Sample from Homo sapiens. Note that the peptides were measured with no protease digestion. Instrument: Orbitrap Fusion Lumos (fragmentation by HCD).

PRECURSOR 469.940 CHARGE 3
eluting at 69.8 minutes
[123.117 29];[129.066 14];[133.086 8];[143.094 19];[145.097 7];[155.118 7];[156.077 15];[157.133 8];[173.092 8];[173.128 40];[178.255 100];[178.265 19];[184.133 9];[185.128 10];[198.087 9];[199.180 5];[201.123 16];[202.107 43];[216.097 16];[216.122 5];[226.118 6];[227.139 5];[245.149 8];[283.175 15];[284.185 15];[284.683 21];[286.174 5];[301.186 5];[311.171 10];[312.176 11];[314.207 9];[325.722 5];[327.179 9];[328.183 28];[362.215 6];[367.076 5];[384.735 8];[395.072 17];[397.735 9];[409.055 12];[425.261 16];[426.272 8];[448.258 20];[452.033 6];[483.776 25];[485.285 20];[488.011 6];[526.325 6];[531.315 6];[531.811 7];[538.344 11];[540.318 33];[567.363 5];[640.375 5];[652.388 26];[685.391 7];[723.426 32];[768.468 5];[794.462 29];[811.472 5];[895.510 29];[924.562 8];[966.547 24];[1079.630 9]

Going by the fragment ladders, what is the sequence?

The precursor ion (m/z 469.940, charge 3+) has a neutral mass of 1406.798 Da.

y series, reading in from the C-terminus, initial value water plus a proton (19.018):
y1 156.077: +137.059 = H
y2 312.176: +156.099 = R
y3 425.261: +113.085 = L/I
y4 538.344: +113.083 = L/I
y5 652.388: +114.044 = N
y6 723.426: +71.038 = A
y7 794.462: +71.036 = A
y8 895.510: +101.048 = T
y9 966.547: +71.037 = A
y10 1079.630: +113.083 = L/I
From the last y ion to the intact peptide (MH+): 328.18 = residues not identified by this step

With a proton (1.007) as the starting point, the b ladder from the N-terminus reads:
b(n) 129.066: +128.059 = a gap that fits Q, or A + G (order open)
b(n) 216.097: +87.031 = S
b(n) 685.391: +469.294 = residues not identified by this step

The complement of y 1079.630 lies 113.09 from b 216.097: L/I

Reading, N- to C-terminus: [128.059]SLLATAANLLRH (unresolved stretches are given as masses). L stands for leucine or isoleucine, which have the same mass.

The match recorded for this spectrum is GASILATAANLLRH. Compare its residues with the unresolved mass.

GA accounts for the 128.059 gap (calc. 128.059).
Calculated mass 1406.799 Da; observed 1406.798 Da.

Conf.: 0.99
Explained peaks:
m/z 540.318: y10++
m/z 723.426: y6
m/z 794.462: y7
m/z 895.510: y8
m/z 652.388: y5
m/z 483.776: y9++
m/z 966.547: y9
m/z 448.258: y8++
m/z 425.261: y3
m/z 216.097: b3
m/z 156.077: y1
m/z 129.066: b2
m/z 538.344: y4
m/z 312.176: y2
m/z 311.171: b4-H2O
m/z 397.735: y7++
m/z 1079.630: y10
m/z 314.207: internal SIL
m/z 198.087: b3-H2O
m/z 531.811: y10-NH3++
m/z 685.391: b8
m/z 531.315: y10-H2O++
m/z 362.215: y6++
m/z 640.375: y12++
m/z 286.174: internal LAT